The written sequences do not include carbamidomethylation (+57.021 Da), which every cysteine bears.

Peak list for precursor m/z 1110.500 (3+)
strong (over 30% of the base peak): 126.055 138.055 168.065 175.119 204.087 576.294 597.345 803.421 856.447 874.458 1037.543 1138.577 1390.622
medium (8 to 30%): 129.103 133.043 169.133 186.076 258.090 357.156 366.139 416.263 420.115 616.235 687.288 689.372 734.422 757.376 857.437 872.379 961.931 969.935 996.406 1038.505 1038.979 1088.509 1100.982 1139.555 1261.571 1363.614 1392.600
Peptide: RAQAGLCVCASSEPVCGSDAN[+0.9840]TYANLCQLR
Estimated confidence: 65%
Close rivals: RAQAGLCVCASSEPVCGSDANTYANLCQLR picked at isotope +1 (20%)
Protein's organism: Homo sapiens
Assignments (first sequence): 133.043 Imm-C(cam), 175.119 y1+, 357.156 int. PVC, 416.263 y3+, 576.294 y4+, 597.345 b6+, 687.288 b13-NH3++, 689.372 y5+, 757.376 b7+, 803.421 y6+, 856.447 b8+, 857.437 y7-NH3+, 872.379 y15++, 874.458 y7+, 961.931 y17-NH3++, 1138.577 y9+, 1261.571 b12+, 1390.622 b13+

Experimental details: Sample from Homo sapiens. Recorded for this sample: material: ejaculated spermatozoa. Cleaved with trypsin. Fragmented using HCD.